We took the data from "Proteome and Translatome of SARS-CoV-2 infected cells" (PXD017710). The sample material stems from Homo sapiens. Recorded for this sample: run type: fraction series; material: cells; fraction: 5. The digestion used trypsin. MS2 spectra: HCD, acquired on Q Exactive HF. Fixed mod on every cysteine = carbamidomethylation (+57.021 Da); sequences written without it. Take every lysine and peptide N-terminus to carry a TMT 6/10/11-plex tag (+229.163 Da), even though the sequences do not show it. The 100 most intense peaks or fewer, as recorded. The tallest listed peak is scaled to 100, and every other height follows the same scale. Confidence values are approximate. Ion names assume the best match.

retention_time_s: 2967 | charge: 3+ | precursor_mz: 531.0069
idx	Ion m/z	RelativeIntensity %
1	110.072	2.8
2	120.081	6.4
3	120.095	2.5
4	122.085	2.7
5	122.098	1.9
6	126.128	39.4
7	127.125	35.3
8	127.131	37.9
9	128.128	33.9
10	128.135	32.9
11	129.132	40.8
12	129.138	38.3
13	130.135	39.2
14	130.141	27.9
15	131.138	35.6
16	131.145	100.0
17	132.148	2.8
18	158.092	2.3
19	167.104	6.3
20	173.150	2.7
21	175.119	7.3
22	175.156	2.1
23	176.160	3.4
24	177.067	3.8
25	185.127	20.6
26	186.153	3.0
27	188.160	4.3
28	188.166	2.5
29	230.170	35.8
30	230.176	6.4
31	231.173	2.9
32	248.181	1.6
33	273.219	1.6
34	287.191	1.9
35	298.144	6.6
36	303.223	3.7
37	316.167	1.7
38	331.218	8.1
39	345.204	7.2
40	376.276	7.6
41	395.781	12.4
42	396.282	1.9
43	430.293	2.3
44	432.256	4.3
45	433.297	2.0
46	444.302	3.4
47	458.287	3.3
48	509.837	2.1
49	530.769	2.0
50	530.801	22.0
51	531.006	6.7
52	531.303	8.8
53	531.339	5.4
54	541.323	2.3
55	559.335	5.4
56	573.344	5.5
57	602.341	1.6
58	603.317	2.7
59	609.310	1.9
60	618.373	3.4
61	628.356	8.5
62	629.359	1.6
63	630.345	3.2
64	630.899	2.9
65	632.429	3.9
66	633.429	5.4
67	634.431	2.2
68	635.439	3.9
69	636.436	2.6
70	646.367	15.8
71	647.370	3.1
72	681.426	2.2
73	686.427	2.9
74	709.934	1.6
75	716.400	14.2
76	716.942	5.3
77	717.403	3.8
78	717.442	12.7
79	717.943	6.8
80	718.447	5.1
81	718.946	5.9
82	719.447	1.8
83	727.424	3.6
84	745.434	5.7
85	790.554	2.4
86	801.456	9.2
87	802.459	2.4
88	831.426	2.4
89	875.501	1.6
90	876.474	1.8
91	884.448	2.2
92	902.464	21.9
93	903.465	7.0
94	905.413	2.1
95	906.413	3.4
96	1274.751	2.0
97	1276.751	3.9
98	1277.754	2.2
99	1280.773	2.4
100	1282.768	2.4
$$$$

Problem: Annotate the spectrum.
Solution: tag reporter (126.13) | tag reporter (127.13) | tag reporter (127.13) | tag reporter (128.13) | tag reporter (128.14) | tag reporter (129.13) | tag reporter (129.14) | tag reporter (130.14) | tag reporter (130.14) | tag reporter (131.14) | tag reporter (131.15) | tag reporter isotope (132.15) | whole tag (230.17) | whole tag isotope (231.17) | a(1) (303.22) | b(1) (331.22) | y(1) (376.28) | y(3)^2 (395.78) | y(3)^2 isotope (396.28) | b(2) (444.30) | y(5)^2 (509.84) | precursor^3 (531.01) | precursor^3 isotope (531.34) | b(3) (573.34) | y(7)^2 (630.90) | b(4) (686.43) | y(3) (790.55) | b(5) (801.46) | b(5) isotope (802.46)

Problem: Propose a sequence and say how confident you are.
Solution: TIELDGKK [95%]

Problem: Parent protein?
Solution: Ras-related protein Rab-8B (RAB8B, Q92930), residues 49 to 56.